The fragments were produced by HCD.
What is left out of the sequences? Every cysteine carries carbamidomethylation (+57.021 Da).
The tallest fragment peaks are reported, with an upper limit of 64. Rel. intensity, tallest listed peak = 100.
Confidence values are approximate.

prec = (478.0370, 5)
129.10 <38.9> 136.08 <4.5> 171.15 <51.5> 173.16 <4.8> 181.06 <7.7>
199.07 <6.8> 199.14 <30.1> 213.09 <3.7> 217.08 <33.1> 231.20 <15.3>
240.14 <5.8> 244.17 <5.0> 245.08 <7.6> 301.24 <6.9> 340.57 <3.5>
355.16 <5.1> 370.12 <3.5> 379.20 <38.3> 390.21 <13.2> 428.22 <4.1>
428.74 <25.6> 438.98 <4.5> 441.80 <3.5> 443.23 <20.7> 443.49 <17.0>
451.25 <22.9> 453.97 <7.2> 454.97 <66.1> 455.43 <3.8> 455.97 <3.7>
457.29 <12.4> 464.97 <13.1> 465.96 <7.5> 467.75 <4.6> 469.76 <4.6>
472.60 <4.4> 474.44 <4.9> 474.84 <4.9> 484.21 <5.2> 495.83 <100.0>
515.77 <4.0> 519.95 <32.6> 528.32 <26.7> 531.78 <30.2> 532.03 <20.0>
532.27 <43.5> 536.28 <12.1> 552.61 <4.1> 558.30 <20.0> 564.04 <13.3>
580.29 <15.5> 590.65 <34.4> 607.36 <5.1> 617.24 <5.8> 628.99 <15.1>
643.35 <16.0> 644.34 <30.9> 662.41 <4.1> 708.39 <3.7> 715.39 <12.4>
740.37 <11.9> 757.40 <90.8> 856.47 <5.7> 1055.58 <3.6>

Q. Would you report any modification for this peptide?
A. No, nothing to report.

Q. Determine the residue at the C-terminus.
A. Residue: arginine (R).

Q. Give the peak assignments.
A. 451.25 = y7++, 515.77 = y8++ +E, 580.29 = y9++ +E, 644.34 = y10++ +K, 708.39 = y11++ +K, 519.95 = y13+++ +AA, 558.30 = y14+++ +D, 590.65 = y15+++ +P, 628.99 = y16+++ +D, 245.08 = b2 +DE, 617.24 = b5 +EKD, 484.21 = b4-H2O, 217.08 = a2, 474.44 = precursor-H2O^5, 355.16 = internal PDAA

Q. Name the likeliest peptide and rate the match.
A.
- DEEKDPDAAKKEEERQEALR, probability 0.99

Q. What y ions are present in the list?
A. y7, y8, y9, y10, y11, y13, y14, y15 and y16.

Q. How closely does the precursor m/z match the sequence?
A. The error is +3.3 ppm relative to the theoretical m/z of 478.0354.

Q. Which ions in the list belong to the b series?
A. b2 and b5.

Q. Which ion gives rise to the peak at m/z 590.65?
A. Assignment for m/z 590.65: y15+++, i.e. the last 15 residues (PDAAKKEEERQEALR), charge 3+.